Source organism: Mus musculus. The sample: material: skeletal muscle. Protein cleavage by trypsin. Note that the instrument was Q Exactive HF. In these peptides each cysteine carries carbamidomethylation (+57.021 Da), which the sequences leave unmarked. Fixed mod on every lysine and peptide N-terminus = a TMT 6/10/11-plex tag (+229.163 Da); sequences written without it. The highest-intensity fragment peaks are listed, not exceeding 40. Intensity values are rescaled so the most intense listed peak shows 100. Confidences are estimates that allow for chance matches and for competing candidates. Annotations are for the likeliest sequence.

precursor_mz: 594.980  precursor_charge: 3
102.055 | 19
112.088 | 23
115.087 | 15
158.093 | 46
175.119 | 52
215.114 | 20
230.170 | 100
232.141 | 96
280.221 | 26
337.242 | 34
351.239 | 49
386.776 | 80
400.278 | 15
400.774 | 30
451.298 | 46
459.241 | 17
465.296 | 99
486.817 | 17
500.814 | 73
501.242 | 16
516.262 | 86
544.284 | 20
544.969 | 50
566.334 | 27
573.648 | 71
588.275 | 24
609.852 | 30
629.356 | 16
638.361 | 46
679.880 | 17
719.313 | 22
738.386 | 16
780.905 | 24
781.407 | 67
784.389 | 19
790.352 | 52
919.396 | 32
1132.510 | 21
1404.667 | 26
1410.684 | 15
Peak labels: E immonium (102.055), R-NH3 immonium (112.088), y1-NH3 (158.093), y1 (175.119), y2-NH3 (215.114), intact tag (230.170), y2 (232.141), b2++ (351.239), b3++ (400.774), b4++ (465.296), b5++ (500.814), y5-CH4SO (501.242), b6++ (566.334), precursor-CH4SO+++ (573.648), y6-CH4SO (588.275), b7++ (609.852), b8-H2O++ (629.356), b8++ (638.361), y7-CH4SO (719.313), y8-CH4SO (790.352), y9-CH4SO (919.396), y11-CH4SO (1132.510)
Proposed peptides:
#1 KNVEAMSGM(ox)EGR: 95%
PTMs: oxidation on M9 | Calculated monoisotopic mass: 1781.9170 Da | Backbone bonds with an ion: 9 of 11 | Protein: Troponin I, slow skeletal muscle (Tnni1, Q9WUZ5) | Species: Mus musculus